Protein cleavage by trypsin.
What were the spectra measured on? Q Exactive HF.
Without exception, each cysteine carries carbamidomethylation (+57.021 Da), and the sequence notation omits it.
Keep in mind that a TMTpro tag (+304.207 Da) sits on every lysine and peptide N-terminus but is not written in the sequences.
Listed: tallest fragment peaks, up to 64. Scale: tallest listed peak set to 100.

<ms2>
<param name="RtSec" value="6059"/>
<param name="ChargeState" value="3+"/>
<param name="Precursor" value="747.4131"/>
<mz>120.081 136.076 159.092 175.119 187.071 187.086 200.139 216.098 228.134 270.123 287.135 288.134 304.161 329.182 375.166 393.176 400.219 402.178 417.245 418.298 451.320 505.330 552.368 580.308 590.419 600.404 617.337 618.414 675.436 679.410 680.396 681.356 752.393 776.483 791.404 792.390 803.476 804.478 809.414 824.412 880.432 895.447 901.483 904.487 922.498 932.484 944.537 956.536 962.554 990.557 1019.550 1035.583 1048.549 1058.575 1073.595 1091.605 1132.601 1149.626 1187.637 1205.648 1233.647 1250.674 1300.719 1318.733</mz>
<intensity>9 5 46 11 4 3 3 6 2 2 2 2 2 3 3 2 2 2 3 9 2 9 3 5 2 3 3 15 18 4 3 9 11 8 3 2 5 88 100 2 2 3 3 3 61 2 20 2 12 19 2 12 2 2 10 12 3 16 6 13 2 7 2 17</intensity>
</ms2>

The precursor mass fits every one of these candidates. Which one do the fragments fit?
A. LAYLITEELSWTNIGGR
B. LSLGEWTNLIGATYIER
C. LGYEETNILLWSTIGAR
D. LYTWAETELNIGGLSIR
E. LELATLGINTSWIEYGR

The answer is B, LSLGEWTNLIGATYIER.

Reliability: 0.99
Peak labels:
136.076,Y immonium
159.092,W immonium
175.119,y1
187.071,int GE
200.139,int NL-CO
216.098,int TN
228.134,int NL
270.123,int WT-H2O
287.135,y2-NH3
288.134,int WT
304.161,y2
329.182,int TNL
393.176,int GATY
400.219,y3-NH3
402.178,int WTN
417.245,y3
418.298,b1
505.330,b2
580.308,y4
590.419,a3
600.404,b3-H2O
618.414,b3
675.436,b4
681.356,y5
752.393,y6
776.483,a5
791.404,y7-H2O
792.390,y7-NH3
804.478,b5
809.414,y7
904.487,y8-H2O
922.498,y8
990.557,b6
1035.583,y9
1073.595,b7-H2O
1091.605,b7
1132.601,y10-NH3
1149.626,y10
1187.637,b8-H2O
1205.648,b8
1233.647,y11-NH3
1250.674,y11
1300.719,b9-H2O
1318.733,b9